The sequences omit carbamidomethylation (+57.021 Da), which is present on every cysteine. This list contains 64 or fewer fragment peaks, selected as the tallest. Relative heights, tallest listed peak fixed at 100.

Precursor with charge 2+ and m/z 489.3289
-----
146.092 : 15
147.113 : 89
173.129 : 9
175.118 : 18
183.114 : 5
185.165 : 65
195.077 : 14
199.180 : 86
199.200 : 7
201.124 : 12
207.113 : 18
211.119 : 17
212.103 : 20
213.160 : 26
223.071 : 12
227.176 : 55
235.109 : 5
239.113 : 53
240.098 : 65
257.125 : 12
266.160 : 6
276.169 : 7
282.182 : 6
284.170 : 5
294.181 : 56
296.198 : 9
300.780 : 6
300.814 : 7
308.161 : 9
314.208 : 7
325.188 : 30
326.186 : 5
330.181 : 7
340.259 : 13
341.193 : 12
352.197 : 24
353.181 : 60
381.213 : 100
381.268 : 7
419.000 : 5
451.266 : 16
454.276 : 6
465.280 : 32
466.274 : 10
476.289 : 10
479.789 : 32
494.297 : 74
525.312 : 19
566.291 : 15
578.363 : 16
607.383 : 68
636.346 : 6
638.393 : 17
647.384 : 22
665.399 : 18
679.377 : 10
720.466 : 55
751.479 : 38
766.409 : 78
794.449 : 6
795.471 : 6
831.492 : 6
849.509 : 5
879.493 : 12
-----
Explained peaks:
| m/z | ion |
|---|---|
| 147.11 | y1 +K |
| 284.17 | y2 +H |
| 341.19 | y3 +G |
| 454.28 | y4 +L |
| 525.31 | y5 +A |
| 638.39 | y6 +L |
| 751.48 | y7 +L |
| 227.18 | b2 +LI |
| 340.26 | b3 +L |
| 266.16 | y2-H2O |
| 199.18 | a2 |
Plausible peptides:
1) LILLALGHK [99%]
Chemical formula: C47H84N12O10; Monoisotopic mass: 976.6433 Da; Explained intensity: 22%; Observed mass: 976.643 Da; Order taken from the database: none
Apparently also in the isolation window: QQILLSFK/2 at m/z 488.80, with b2 257.13, y2 294.18, y3 381.21, y4 494.30, y5 607.38, y6 720.47

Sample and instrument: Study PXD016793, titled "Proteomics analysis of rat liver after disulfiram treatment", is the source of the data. The sample under study is from Rattus norvegicus. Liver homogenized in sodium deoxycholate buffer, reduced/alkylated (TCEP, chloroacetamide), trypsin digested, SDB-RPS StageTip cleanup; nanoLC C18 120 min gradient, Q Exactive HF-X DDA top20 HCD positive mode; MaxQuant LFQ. Recorded for this sample: strain: Sprague-Dawley; material: liver; treatment: none (standard diet alone); dose: 0 mg/kg body weight; medium: standard diet; time: 12 weeks. Cleavage enzyme: trypsin. Acquired with HCD fragmentation.